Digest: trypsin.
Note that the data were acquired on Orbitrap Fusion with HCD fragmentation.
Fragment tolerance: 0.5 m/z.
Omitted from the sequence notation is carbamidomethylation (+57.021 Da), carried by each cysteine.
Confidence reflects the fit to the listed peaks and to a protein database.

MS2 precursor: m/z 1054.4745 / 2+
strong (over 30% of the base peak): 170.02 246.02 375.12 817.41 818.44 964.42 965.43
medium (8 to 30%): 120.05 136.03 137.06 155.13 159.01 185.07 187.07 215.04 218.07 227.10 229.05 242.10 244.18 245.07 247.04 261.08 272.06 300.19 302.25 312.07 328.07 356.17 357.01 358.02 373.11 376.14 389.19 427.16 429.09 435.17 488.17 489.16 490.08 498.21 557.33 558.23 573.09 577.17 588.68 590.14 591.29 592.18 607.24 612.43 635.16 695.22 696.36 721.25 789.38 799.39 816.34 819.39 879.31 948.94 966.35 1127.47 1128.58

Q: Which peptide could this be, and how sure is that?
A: NMELSYNEYFPETTSFK[Label:13C(6)15N(2)]
Posterior probability: 0.99

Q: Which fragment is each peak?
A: 120.05 [imm(F)], 136.03 [imm(Y)], 155.13 [y1], 218.07 [a2], 229.05 [b2-17], 246.02 [b2], 302.25 [y2], 358.02 [b3-17], 375.12 [b3], 376.14 [b3 M+1], 389.19 [y3], 488.17 [b4], 591.29 [y5], 721.25 [b6-17], 799.39 [y7-18], 817.41 [y7], 964.42 [y8], 1127.47 [y9]